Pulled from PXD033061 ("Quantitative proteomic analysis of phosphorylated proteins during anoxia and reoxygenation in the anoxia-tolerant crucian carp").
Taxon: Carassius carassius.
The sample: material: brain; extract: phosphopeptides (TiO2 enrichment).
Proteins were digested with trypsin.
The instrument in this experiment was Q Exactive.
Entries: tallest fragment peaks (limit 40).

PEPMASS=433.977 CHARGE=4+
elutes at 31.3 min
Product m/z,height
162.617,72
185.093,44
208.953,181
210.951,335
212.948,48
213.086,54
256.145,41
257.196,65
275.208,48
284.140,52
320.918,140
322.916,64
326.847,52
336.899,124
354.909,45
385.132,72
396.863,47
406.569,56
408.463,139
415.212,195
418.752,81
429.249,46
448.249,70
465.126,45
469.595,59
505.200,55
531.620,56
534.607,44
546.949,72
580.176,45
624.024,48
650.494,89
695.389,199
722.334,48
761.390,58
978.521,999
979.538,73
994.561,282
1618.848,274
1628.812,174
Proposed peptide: NPDGDKKPWC[Carbamidomethyl]FIKK
Conf.: 90%
Alternative assignments: -
Mods: carbamidomethylation on C10 | Chemical formula: C79H121N21O21S | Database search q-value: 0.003 | Protein: trypsin (LOC113057136, A0A6P6L670) | Position in protein: 284-297 | Measured neutral mass: 1731.879 Da | Stretches of unproven order: G4-K7, P8-W9, C10-I12
Annotation:
- y7, 978.521
- y13, 1618.848
- y5, 695.389
- y2-H2O, 257.196
- y11+++, 469.595
- y12++, 761.390
- y7+++, 326.847
- y2, 275.208
- internal GDKK, 429.249